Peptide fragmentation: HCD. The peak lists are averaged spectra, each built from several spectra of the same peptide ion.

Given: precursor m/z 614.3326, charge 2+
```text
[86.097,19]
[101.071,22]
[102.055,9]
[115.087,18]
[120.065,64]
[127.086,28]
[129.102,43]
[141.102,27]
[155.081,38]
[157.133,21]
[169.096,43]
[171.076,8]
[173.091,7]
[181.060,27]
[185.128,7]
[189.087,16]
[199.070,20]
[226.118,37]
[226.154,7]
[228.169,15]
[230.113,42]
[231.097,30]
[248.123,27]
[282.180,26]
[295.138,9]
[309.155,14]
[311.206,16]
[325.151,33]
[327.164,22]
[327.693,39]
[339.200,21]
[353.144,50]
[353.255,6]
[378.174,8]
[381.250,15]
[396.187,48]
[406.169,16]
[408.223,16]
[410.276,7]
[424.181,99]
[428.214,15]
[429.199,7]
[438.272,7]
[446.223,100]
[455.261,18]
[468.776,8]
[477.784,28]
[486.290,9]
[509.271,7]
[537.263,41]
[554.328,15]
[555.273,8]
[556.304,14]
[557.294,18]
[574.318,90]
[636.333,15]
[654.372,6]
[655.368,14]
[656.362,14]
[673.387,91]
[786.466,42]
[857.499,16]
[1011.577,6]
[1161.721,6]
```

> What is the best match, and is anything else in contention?
1. ESGPALVKPTQT (confident)

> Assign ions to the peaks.
86.097 is Imm-L/I; 101.071 is Imm-Q; 102.055 is a1; 120.065 is y1; 127.086 is GP-CO internal; 141.102 is PA-CO internal; 155.081 is GP internal; 157.133 is AL-CO internal; 169.096 is PA internal; 185.128 is AL internal; 189.087 is a2; 199.070 is b2-H2O; 226.118 is GPA internal; 226.154 is KP internal; 228.169 is VK internal; 230.113 is y2-H2O; 231.097 is y2-NH3; 248.123 is y2; 282.180 is PAL internal; 309.155 is PTQ-H2O internal; 327.164 is PTQ internal; 339.200 is GPAL internal; 353.144 is b4-H2O; 381.250 is PALV internal; 424.181 is b5-H2O; 428.214 is y4-H2O; 429.199 is y4-NH3; 446.223 is y4; 455.261 is KPTQ internal; 468.776 is y9-H2O^2; 477.784 is y9^2; 537.263 is b6-H2O; 555.273 is b6; 556.304 is y5-H2O; 557.294 is y5-NH3; 574.318 is y5; 636.333 is b7-H2O; 655.368 is y6-H2O; 656.362 is y6-NH3; 673.387 is y6; 786.466 is y7; 857.499 is y8; 1011.577 is y10

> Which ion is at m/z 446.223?
The peak at m/z 446.223 is assigned to y4, which represents the last 4 residues (PTQT), charge 1+.